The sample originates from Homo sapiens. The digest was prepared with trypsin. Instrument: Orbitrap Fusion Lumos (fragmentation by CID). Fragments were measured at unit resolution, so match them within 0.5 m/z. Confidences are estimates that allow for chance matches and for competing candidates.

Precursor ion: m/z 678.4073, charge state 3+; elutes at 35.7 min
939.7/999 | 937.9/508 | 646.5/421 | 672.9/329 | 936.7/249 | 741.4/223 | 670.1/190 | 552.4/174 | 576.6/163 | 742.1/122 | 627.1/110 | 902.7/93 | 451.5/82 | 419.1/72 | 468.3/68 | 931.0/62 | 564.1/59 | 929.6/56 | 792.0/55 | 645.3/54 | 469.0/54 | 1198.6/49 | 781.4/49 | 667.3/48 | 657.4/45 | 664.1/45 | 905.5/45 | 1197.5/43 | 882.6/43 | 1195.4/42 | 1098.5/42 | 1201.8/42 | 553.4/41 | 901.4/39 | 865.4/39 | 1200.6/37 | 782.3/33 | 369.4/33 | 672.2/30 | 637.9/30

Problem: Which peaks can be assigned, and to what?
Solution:
451.5	y1
552.4	y2
667.3	y3
781.4	y4
882.6	y5
1098.5	y7
1197.5	y8
369.4	b1^2+
468.3	b3^2+
576.6	b5^2+
627.1	b6^2+
741.4	b8^2+
792.0	b9^2+
672.9	prec-H2O^3+
553.4	y2 isotope

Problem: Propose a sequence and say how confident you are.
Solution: [+304.2071]-K[+304.2071]VVSETNDTK[+304.2071]
Confidence: firm, 99%
Alternative assignments: none

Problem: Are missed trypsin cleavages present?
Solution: 1: after K1.

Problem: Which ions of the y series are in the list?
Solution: y1, y2, y3, y4, y5, y7 and y8.

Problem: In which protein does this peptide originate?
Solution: Keratin, type I cytoskeletal 18 (KRT18, P05783), residues 417 to 426.